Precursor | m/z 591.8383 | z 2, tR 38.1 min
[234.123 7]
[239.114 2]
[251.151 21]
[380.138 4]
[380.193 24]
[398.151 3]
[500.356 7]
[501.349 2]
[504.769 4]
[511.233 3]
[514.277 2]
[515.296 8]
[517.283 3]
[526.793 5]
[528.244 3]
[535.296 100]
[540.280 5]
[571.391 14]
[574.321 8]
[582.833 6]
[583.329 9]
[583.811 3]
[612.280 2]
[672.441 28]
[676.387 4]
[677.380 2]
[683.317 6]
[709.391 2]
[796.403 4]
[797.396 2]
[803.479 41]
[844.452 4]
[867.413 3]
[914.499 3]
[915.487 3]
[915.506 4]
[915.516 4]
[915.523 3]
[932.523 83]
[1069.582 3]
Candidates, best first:
#1 IHEMTALLVR | 0.99
Modified residues: none; Precursor mass error: +2.5 ppm
Ions assigned: b2 (251.151) | int(HEM-H2O) (380.138) | b3 (380.193) | int(HEM) (398.151) | y4 (500.356) | b4 (511.233) | y9 2+ (535.296) | y5 (571.391) | precursor-H2O 2+ (582.833) | precursor-NH3 2+ (583.329) | b5 (612.280) | y6 (672.441) | b6 (683.317) | b7 (796.403) | y7 (803.479) | y8 (932.523) | y9 (1069.582)

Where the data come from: The sample was prepared from Phocaeicola dorei CL02T00C15. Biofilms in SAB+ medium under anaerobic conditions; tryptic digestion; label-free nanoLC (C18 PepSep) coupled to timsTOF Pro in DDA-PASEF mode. Experimental condition: strain: CL02T00C15; medium: SAB+ broth. Peptides were produced with trypsin as the protease. Instrument of acquisition: timsTOF Pro.